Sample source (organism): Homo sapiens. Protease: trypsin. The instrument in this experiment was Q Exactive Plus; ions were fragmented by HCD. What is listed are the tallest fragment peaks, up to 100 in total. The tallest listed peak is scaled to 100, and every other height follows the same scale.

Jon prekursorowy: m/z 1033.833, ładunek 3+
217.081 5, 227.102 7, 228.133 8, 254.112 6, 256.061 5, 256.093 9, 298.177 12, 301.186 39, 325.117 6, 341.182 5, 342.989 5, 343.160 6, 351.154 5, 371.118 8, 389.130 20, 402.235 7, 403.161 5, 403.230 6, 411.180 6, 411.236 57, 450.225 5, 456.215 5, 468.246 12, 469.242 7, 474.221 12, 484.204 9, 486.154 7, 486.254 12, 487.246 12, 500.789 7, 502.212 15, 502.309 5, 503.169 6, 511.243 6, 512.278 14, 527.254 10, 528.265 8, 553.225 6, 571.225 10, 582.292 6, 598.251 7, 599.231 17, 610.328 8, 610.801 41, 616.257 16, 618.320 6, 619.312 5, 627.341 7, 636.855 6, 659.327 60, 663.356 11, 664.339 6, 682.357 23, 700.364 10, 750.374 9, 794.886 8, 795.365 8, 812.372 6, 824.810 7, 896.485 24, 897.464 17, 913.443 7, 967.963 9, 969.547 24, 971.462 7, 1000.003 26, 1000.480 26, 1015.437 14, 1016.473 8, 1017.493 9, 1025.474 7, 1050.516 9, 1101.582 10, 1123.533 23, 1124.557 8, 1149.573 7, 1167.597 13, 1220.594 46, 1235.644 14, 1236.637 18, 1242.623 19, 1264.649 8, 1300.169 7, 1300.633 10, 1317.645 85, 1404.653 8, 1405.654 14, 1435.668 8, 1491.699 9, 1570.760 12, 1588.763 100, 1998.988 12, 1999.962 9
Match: GTDDLNPVTSTPAK[GG]PSSPPPEFSFNTPGK - 99%
Mods: a diglycine remnant of ubiquitin on K14
Monoisotopic mass: 3098.4833 Da
Order not shown by the fragments: G1-D4, P7-V8, T9-S10, P12-K14, P20-F22, S23-N25, P27-K29
Peak labels:
mz,ion
217.081,internal TD
227.102,internal PE
228.133,internal LN
256.093,b3-H2O+
298.177,internal PVT
301.186,y3+
343.160,internal DLN
371.118,b4-H2O+
389.130,b4+
402.235,y4+
411.236,internal PAK[GG]
474.221,a5+
484.204,b5-H2O+
486.254,internal PVTST
502.212,b5+
598.251,b6-H2O+
599.231,b6-NH3+
610.801,y11++
616.257,b6+
659.327,y12++
750.374,y7+
794.886,y15++
812.372,b8+
1000.003,y18++
1050.516,y19++
1123.533,y10+
1220.594,y11+
1242.623,y23++
1300.633,y12-NH3+
1317.645,y12+
1491.699,y14+
1570.760,y15-H2O+
1588.763,y15+
1998.988,y18+